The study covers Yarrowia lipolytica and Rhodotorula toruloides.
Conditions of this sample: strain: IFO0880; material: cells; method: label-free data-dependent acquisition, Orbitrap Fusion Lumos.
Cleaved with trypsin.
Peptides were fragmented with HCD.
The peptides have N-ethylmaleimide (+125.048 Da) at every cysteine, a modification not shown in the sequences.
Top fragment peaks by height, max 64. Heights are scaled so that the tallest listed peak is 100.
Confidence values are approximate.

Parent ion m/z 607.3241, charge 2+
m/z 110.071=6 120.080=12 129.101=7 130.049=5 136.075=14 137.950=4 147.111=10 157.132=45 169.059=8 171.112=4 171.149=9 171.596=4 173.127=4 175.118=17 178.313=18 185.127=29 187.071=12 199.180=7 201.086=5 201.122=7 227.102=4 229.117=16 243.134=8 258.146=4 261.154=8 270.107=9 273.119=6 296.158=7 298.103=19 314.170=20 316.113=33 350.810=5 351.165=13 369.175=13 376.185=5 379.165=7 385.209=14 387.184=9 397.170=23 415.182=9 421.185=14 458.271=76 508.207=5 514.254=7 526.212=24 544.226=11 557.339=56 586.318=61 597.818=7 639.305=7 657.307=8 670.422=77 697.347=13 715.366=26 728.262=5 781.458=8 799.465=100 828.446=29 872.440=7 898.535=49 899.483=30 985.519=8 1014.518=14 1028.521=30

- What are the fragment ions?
    169.06 b2-H2O
  175.12 y1
  187.07 b2
  201.12 internal EV-CO
  229.12 internal EV
  243.13 internal EI
  298.10 b3-H2O
  316.11 b3
  387.18 a4
  397.17 b4-H2O
  415.18 b4
  458.27 y4
  526.21 b5-H2O
  544.23 b5
  557.34 y5
  657.31 b6
  670.42 y6
  781.46 y7-H2O
  799.47 y7
  898.54 y8

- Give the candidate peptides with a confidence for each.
  EGEVEIVPSVR
Certainty: very high
Alternative assignments: none found

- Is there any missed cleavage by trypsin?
  None were missed.

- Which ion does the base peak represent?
  The identity of the m/z 799.465 peak is y7: the last 7 residues (EIVPSVR), charge 1+.

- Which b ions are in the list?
  b2, b3, b4, b5 and b6.

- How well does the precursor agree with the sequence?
  With a calculated m/z of 607.3248, the error comes to -1.1 ppm.